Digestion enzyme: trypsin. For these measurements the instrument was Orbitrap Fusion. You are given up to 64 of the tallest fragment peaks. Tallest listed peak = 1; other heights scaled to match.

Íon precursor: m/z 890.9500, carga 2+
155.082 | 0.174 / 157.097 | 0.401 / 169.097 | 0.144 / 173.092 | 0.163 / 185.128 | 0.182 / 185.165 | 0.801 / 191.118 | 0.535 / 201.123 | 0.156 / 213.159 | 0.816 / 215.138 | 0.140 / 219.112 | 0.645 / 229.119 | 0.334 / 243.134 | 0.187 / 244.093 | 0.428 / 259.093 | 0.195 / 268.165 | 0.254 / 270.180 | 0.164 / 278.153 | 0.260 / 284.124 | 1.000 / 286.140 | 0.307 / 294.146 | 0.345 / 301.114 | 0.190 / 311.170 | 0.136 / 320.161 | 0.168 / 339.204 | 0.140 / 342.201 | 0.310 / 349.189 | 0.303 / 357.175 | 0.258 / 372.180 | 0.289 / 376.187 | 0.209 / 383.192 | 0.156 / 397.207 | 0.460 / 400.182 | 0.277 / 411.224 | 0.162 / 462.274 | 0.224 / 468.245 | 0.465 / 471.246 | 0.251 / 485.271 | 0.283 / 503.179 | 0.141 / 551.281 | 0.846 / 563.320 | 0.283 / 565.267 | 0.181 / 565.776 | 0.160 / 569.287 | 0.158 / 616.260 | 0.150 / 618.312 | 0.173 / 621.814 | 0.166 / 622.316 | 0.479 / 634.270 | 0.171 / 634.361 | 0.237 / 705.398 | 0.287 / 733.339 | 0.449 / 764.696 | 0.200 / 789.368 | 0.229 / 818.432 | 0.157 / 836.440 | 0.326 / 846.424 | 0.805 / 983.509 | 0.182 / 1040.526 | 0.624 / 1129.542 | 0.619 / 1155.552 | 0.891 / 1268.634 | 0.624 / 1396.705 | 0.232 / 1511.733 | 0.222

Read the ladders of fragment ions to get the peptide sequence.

The uncharged mass of the precursor at m/z 890.9500 (2+) is 1779.885 Da.

With water plus a proton (19.018) as the starting point, the y ladder from the C-terminus reads:
y2 278.153: +259.135 = maybe K + M; order not shown
y3 349.189: +71.036 = A
y4 462.274: +113.085 = L/I
y5 563.320: +101.046 = T
y6 634.361: +71.041 = A
y7 705.398: +71.037 = A
y8 836.440: +131.042 = M
y9 983.509: +147.069 = F
y10 1040.526: +57.017 = G
y11 1155.552: +115.026 = D
y12 1268.634: +113.082 = L/I
y(n) 1396.705: +128.071 = maybe Q, or A + G; order not shown
y(n) 1511.733: +115.028 = D
What is left from the last y ion to MH+: 269.16 = a gap (residues unknown)

b series, N-terminal residue first, counted from a proton (1.007):
b(n) 157.097: +156.090 = maybe R, or G + V; order not shown
b(n) 270.180: +113.083 = L/I

From these steps alone: [156.090]LD[128.071]LDGFMAATLA[259.135]. Each L may be isoleucine.

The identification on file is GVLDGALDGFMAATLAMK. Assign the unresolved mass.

The gap of 156.090 is GV, calculated 156.090.
The gap of 128.071 is GA, calculated 128.059.
The gap of 259.135 is MK, calculated 259.135.
Its calculated mass is 1779.890 Da, and the precursor gives 1779.885.

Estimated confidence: 0.99
Peak labels: b2 (157.097); internal DGA (244.093); b3 (270.180); y2 (278.153); internal LDG (286.140); y3 (349.189); internal LDGA (357.175); y4 (462.274); y5 (563.320); y6 (634.361); y7 (705.398); y8-H2O (818.432); y8 (836.440); y9 (983.509); y10 (1040.526); b12-H2O (1129.542); y11 (1155.552); y12 (1268.634); y14 (1396.705); y15 (1511.733)